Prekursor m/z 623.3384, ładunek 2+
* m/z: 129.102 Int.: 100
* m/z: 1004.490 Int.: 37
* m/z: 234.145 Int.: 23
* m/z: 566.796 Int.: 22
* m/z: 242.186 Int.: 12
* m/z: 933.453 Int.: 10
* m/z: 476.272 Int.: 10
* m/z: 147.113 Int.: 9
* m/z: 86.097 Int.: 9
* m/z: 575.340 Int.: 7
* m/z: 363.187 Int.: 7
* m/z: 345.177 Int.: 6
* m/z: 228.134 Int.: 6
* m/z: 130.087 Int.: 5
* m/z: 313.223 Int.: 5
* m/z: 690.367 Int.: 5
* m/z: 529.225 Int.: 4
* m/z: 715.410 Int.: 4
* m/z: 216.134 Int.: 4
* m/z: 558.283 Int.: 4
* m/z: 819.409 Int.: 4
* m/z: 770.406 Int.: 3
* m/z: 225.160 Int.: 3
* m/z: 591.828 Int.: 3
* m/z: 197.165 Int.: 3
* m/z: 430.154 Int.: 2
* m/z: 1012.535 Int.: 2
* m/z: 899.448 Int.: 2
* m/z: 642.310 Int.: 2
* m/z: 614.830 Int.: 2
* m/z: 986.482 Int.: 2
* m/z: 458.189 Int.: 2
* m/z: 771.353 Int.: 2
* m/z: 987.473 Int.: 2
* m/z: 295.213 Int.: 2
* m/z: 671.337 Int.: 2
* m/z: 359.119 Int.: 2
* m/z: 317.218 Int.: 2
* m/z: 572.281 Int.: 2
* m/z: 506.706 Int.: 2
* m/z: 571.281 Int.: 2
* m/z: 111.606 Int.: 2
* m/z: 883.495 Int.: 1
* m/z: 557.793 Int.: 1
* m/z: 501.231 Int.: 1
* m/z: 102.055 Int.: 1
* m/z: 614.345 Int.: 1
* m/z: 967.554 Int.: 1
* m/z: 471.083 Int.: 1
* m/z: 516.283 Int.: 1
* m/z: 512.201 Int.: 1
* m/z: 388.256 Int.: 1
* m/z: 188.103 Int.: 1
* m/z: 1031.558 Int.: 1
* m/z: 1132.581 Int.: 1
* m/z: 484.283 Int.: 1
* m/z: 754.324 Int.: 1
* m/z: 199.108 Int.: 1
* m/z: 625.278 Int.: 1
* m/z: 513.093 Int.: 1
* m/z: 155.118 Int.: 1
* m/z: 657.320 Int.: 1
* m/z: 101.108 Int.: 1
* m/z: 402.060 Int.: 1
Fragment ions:
| m/z | ion |
|---|---|
| 86.10 | imm L/I |
| 101.11 | imm K |
| 102.06 | imm E |
| 129.10 | y1-H2O |
| 130.09 | y1-NH3 |
| 147.11 | y1 |
| 216.13 | y2-H2O |
| 225.16 | b2-NH3 |
| 234.15 | y2 |
| 242.19 | b2 |
| 295.21 | b3-H2O |
| 313.22 | b3 |
| 345.18 | y3-H2O |
| 359.12 | internal NED |
| 363.19 | y3 |
| 430.15 | internal ANED |
| 458.19 | internal NEDV |
| 476.27 | y4 |
| 557.79 | y10-H2O++ |
| 558.28 | y10-NH3++ |
| 566.80 | y10++ |
| 575.34 | y5 |
| 614.83 | precursor-NH3++ |
| 671.34 | b6 |
| 690.37 | y6 |
| 770.41 | b7 |
| 819.41 | y7 |
| 883.50 | b8 |
| 933.45 | y8 |
| 986.48 | y9-H2O |
| 1004.49 | y9 |
| 1012.54 | b9 |
| 1132.58 | y10 |
Best match: LKANEDVLESK, high, 99%
Theoretical neutral mass: 1244.6612 Da; Error: +0.8 ppm; Matched intensity: 84%; Protein: Outer membrane efflux protein (PBR_0522, D8DYZ4); Location: 50-60; Species: Segatella baroniae; Neutral mass: 1244.662 Da; Order not shown by the fragments: none

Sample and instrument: The sample was prepared from Segatella baroniae B14. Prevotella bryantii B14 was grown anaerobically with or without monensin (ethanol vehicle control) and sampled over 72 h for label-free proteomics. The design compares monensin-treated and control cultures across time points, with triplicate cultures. Experimental condition: strain: B14; material: cells; medium: M2-B. Digested with trypsin. MS2 spectra: HCD, acquired on Q Exactive HF.